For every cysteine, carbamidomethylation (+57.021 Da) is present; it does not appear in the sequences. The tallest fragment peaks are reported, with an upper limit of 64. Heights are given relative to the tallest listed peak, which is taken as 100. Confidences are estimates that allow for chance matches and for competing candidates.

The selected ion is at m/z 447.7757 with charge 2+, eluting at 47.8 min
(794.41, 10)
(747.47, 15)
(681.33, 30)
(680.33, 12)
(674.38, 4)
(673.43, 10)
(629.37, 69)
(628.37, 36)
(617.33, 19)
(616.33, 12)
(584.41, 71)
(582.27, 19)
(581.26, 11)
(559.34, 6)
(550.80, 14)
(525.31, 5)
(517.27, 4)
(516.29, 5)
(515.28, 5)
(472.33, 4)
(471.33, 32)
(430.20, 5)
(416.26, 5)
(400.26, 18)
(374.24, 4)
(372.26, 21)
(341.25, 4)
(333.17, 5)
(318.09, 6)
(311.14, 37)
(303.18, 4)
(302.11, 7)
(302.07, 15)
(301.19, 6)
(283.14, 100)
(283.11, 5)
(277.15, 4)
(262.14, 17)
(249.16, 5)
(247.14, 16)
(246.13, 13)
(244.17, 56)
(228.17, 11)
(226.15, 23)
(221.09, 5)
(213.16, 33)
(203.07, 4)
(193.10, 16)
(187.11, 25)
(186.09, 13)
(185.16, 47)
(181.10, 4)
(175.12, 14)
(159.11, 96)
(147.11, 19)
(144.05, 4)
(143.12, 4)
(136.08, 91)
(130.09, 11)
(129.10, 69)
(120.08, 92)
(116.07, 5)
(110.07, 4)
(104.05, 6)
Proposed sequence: FYIVKPK
Assignment confidence: firm
Molecular formula: C46H71N9O9
Calculated mass: 893.5375 Da
Error: -0.7 ppm
Intensity explained: 56%
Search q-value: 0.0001
Organism: Liquorilactobacillus nagelii
Stretches of unproven order: none
Marked peaks: imm. F = 120.08 | y1-H2O = 129.10 | y1-NH3 = 130.09 | imm. Y = 136.08 | y1 = 147.11 | int. IV-CO = 185.16 | int. IV = 213.16 | y2-H2O = 226.15 | int. VK = 228.17 | y2 = 244.17 | int. YI-CO = 249.16 | int. YI = 277.15 | a2 = 283.14 | b2 = 311.14 | int. IVK = 341.25 | y3 = 372.26 | y6 2+ = 374.24 | y4 = 471.33 | y5 = 584.41 | y6 = 747.47

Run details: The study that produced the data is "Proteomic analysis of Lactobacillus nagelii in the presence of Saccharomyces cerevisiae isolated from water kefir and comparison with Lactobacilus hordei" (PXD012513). Sample details: organism: Liquorilactobacillus hordei; strain: TMW 1.1822; material: whole culture cells; treatment: none (single culture); time: 10 hour; medium: water kefir medium. Proteins were subjected to digestion with trypsin. The instrument in this experiment was Q Exactive HF; ions were fragmented by HCD.